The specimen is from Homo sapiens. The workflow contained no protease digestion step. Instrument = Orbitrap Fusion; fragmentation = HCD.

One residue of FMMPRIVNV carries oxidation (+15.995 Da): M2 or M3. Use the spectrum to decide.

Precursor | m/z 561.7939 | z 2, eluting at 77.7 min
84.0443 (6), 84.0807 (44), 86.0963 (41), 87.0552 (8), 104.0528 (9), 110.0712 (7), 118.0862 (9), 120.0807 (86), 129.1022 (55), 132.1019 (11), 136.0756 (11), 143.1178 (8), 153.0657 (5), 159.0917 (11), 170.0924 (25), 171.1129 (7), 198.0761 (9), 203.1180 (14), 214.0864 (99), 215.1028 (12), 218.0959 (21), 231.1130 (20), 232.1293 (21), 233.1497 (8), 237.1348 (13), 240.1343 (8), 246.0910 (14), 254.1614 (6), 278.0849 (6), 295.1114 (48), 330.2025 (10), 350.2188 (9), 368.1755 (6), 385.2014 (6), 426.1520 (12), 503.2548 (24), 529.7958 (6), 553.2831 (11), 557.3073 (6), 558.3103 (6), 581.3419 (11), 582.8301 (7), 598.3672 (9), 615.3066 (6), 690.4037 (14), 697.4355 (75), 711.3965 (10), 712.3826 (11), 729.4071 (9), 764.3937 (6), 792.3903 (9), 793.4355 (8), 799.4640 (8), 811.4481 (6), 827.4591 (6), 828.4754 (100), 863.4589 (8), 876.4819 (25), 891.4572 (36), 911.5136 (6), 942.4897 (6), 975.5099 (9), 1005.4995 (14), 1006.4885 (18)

Modified at M2: FM(ox)MPRIVNV. Judged by b2 at 295.1114 and y7 at 828.4754, the fit is to M2 and not to M3.

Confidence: 99%
Peak annotations: 86.10: imm. L/I, 87.06: imm. N, 104.05: imm. M, 118.09: y1, 120.08: imm. F, 215.10: y2-NH3, 231.11: b2-CH4SO, 232.13: y2, 254.16: int. PR, 295.11: b2, 385.20: int. MPR, 426.15: b3, 503.25: b8++, 529.80: precursor-CH4SO++, 553.28: precursor-NH3++, 615.31: b5-CH4SO, 697.44: y6, 764.39: a6, 792.39: b6, 811.45: y7-NH3, 827.46: b7-CH4SO, 828.48: y7, 863.46: a7, 891.46: b7, 911.51: y8-CH4SO, 975.51: y8, 1005.50: b8